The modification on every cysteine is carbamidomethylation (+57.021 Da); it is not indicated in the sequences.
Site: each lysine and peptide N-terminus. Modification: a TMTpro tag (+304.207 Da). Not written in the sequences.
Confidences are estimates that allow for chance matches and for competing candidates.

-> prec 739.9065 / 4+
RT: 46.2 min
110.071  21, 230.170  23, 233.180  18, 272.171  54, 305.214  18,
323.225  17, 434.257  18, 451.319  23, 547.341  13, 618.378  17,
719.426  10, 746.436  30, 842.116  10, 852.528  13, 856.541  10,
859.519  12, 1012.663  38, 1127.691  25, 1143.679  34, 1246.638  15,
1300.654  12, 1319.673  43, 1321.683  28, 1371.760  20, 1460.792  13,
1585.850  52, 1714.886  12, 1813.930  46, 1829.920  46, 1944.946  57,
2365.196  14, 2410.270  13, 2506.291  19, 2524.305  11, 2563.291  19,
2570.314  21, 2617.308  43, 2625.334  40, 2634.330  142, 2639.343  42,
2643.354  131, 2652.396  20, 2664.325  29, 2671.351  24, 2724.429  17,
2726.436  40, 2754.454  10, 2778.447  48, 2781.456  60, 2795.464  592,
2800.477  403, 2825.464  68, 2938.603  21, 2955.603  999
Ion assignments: intact tag 305.214, b1 434.257, y1 451.319, b2 547.341, b3 618.378, b4 746.436, b5 859.519, y3 1012.663, y4 1127.691, b8 1143.679, y6 1371.760, b12 1585.850, b13 1714.886, y10 1813.930, b14 1829.920, b15 1944.946, y16 2410.270, b17 2506.291
Candidate peptides:
#1 ELAQIAGRPTEDEDDKEK	high, 90%
PTMs: only the fixed ones; Theoretical neutral mass: 2955.5971 Da; Error: -0.1 ppm; Backbone bonds with an ion: 11 of 17; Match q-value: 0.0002; Protein's organism: Rattus norvegicus; Precursor neutral mass: 2955.597 Da

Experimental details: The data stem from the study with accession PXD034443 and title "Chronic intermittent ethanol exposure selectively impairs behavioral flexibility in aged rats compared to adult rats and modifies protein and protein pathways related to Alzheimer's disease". The sample was prepared from Rattus norvegicus. The sample: material: hippocampus; time: aged (70 weeks old at start); tmt mix: ethanol gavage and water gavage rats; fraction: 20. The protein sample was treated with trypsin for digestion. Instrument of acquisition: Q Exactive HF.